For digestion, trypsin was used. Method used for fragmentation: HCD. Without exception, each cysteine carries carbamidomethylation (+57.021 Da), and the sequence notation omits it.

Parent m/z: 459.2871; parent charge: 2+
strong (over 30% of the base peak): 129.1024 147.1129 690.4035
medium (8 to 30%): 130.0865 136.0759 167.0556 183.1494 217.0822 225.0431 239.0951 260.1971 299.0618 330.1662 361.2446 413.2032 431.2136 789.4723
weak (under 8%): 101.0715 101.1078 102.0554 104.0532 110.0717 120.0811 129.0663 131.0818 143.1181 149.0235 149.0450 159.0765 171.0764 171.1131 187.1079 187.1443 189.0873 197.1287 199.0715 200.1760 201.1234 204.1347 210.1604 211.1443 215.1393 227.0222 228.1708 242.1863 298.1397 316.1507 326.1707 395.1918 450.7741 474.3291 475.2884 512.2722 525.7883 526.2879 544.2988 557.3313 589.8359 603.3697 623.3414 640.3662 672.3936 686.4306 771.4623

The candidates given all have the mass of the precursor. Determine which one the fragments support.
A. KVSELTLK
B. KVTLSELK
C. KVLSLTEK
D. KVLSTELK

KVSELTLK (A).

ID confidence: 0.99
Fragment assignments: a1 (101.1078), immonium E (102.0554), y1-H2O (129.1024), y1-NH3 (130.0865), y1 (147.1129), a2 (200.1760), b2-H2O (210.1604), b2-NH3 (211.1443), b2 (228.1708), y2-H2O (242.1863), y2 (260.1971), int. VSE-H2O (298.1397), int. VSE (316.1507), int. SEL (330.1662), y3 (361.2446), int. SELT (431.2136), prec-NH3^2+ (450.7741), y4 (474.3291), b5 (557.3313), y5 (603.3697), b6-H2O (640.3662), y6-H2O (672.3936), y6 (690.4035), b7 (771.4623), y7 (789.4723)